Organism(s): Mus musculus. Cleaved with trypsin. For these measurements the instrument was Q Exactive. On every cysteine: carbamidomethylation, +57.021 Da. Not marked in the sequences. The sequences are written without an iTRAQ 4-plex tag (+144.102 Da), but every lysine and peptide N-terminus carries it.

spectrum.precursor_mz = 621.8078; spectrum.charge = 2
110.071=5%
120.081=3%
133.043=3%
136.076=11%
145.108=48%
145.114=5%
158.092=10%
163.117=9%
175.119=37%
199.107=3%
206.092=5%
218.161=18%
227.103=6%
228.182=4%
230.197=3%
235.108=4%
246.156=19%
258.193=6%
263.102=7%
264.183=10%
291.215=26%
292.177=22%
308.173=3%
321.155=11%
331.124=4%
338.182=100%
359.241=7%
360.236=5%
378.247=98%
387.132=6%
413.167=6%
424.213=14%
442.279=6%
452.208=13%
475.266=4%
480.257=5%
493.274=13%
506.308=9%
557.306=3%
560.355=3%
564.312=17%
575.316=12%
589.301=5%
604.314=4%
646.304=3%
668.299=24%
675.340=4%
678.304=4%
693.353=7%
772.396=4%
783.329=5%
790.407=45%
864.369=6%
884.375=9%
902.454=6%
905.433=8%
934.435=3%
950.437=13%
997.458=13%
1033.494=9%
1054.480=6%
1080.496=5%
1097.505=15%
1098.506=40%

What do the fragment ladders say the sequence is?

The precursor has m/z 621.8078 and charge 2+, which gives a neutral mass of 1241.601 Da.

y ladder, starting at 19.018 for water plus a proton, read from the C-terminus:
y1 175.119: +156.101 = R
y2 338.182: +163.063 = Y
y(n) 668.299: +330.117 = a gap, not read here
y(n) 783.329: +115.030 = D
y(n) 884.375: +101.046 = T
y(n) 997.458: +113.083 = L/I
End of the y ladder to MH+: 245.15 = T with the terminal +144.10

b-ion ladder, read starting at the N-terminus, from a single proton (1.007):
b1 246.156: +245.149 = T with the terminal +144.10
b2 359.241: +113.085 = L/I
b4 575.316: +216.075 = maybe D + T, or E + S; order not shown
b6 790.407: +215.091 = maybe N + T, or Q + S; order not shown
b7 905.433: +115.026 = D
Step from the last b ion to MH+ less water: 319.16 = maybe R + Y; order not shown

Sequence with mass gaps: TLTD{215.091}DYR. Each L may be isoleucine.

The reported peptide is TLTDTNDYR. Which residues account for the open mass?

- TN: calculated 215.091, observed 215.091
Its calculated mass is 1241.601 Da, and the precursor gives 1241.601.

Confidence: confident
Explained peaks: 175.119 is y1 | 338.182 is y2 | 668.299 is y5 | 783.329 is y6 | 884.375 is y7 | 997.458 is y8 | 246.156 is b1 | 359.241 is b2 | 575.316 is b4 | 790.407 is b6 | 905.433 is b7 | 158.092 is y1-17 | 321.155 is y2-17 | 442.279 is b3-18 | 557.306 is b4-18 | 772.396 is b6-18 | 218.161 is a1 | 331.124 is DTN internal | 136.076 is imm. Y | 145.108 is tag ion